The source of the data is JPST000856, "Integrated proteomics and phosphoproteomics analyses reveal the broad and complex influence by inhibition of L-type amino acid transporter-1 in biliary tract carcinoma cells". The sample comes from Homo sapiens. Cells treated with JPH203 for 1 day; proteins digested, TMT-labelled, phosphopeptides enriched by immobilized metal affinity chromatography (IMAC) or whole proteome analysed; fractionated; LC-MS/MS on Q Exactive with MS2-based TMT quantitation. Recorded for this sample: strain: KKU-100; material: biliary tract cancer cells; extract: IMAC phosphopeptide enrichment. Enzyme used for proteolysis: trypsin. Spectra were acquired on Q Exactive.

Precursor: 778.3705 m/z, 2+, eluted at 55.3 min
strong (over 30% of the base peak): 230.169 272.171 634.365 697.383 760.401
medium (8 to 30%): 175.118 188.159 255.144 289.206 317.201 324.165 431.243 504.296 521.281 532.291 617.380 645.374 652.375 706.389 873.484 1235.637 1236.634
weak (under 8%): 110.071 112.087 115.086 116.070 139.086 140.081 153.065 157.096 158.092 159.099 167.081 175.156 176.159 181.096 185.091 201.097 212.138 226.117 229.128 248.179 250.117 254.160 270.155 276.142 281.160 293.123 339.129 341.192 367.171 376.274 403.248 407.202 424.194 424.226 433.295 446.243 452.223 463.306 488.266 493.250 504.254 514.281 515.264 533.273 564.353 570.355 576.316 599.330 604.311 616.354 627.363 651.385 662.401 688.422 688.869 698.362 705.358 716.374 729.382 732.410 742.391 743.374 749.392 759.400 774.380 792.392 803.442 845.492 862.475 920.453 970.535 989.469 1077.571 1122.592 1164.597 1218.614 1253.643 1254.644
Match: [TMT6plex]-SNTIDLPM[Oxidation]S[Phospho]PR
Assignment confidence: 99%
Lower-ranked matches: none found
Formula: C59[13C]4H108N16[15N]O24PS
Theoretical neutral mass: 1554.7316 Da
Precursor error: -3.3 ppm
Explained intensity: 53%
Backbone bonds with an ion: 9 of 10
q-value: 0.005
Taxon: Homo sapiens
Observed mass: 1554.726 Da
Residues the ladder does not order: M8-S9
Explained peaks: b5 760.401, y2 272.171, intact tag 230.169, y1 175.118, b6 873.484, b3 532.291, b4 645.374, b1 317.201, b2 431.243, a4 617.380, a3 504.296, a1 289.206, y2-NH3 255.144, a5 732.410, y3-H3PO4 341.192, y1-NH3 158.092, b5-H2O 742.391, y6-H3PO4 698.362, b5-NH3 743.374, a6 845.492, imm R-NH3 112.087, a2 403.248, y2-H2O 254.160, b3-H2O 514.281, precursor-H3PO4^2 729.382, b3-NH3 515.264, b7 970.535, y7-H3PO4^2 407.202, b4-H2O 627.363